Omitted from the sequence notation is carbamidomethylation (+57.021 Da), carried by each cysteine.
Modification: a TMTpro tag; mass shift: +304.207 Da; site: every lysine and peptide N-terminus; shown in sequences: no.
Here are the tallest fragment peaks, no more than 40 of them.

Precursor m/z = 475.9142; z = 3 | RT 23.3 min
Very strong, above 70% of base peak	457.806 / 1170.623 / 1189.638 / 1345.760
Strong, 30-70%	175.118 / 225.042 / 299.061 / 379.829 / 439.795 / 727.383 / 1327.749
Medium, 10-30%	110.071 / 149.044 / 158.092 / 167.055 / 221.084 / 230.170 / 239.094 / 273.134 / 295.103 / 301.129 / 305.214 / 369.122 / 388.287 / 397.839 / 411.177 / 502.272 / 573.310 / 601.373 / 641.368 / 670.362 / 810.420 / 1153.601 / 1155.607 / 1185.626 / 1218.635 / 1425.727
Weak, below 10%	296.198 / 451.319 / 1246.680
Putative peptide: GRT(ph)GPAGAAGAR (0.99)
Formula: C49[13C]7H98N19[15N]2O20P | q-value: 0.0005 | Protein's organism: Mus musculus | Precursor neutral mass: 1424.721 Da
Ions assigned: 158.092: y1-NH3, 175.118: y1, 305.214: tag ion, 502.272: y6, 573.310: y7, 601.373: b3-H3PO4, 670.362: y8, 727.383: y9, 810.420: y10-H3PO4, 1425.727: precursor

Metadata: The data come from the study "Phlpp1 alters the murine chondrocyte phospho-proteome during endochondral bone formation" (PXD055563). Source species: Mus musculus. Experimental condition: material: chondrocytes; extract: phosphopeptide enriched (Fe-NTA); fraction: 12. The enzyme used for digestion was trypsin. The instrument was Orbitrap Fusion Lumos.